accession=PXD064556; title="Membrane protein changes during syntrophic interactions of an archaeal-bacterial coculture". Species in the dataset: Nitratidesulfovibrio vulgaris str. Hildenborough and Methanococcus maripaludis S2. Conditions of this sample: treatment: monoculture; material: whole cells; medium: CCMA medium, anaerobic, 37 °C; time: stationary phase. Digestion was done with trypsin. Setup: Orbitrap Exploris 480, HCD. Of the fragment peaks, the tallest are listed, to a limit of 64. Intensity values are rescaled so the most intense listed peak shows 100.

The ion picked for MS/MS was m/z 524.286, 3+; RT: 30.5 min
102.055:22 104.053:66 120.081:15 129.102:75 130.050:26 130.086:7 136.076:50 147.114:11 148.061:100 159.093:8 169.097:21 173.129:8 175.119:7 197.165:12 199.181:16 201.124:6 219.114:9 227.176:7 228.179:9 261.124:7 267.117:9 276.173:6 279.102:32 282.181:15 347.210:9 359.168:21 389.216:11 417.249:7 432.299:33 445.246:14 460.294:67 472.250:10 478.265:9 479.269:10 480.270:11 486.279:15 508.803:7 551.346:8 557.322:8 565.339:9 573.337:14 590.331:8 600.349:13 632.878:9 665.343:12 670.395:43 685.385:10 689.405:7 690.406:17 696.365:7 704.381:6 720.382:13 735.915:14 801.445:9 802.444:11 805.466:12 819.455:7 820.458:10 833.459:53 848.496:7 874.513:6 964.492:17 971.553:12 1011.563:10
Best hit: KFAIPYKPAIYME
ID confidence: 99%
Modified residues: none | Molecular formula: C77H115N15O18S | Calculated mass: 1569.8265 Da | Share of listed intensity explained: 47% | Cleavages seen: 8 of 12 | Source protein: Leucine--tRNA ligase (leuS, Q6LZD2) | Position in protein: 943-955 | Neutral mass: 1569.836 Da | Order taken from the database: K1-F2, P5-K7, P8-A9
Ion assignments: 148.061 -> y(1), 279.102 -> y(2), 276.173 -> b(2), 347.210 -> b(3), 460.294 -> b(4), 848.496 -> b(7), 508.803 -> b(9)²⁺, 565.339 -> b(10)²⁺, 130.050 -> y(1)-H2O, 432.299 -> a(4), 282.181 -> internal AIP, 445.246 -> internal AIPY, 670.395 -> internal PYKPAI, 102.055 -> immonium E, 104.053 -> immonium M, 120.081 -> immonium F, 136.076 -> immonium Y
Likely interfering peptide: RSDIKPDLSIWLK, 3+, precursor 524.31. Ions: 147.114 -> y(1), 359.168 -> b(3), 472.250 -> b(4), 600.349 -> b(5), 874.513 -> y(7), 971.553 -> y(8)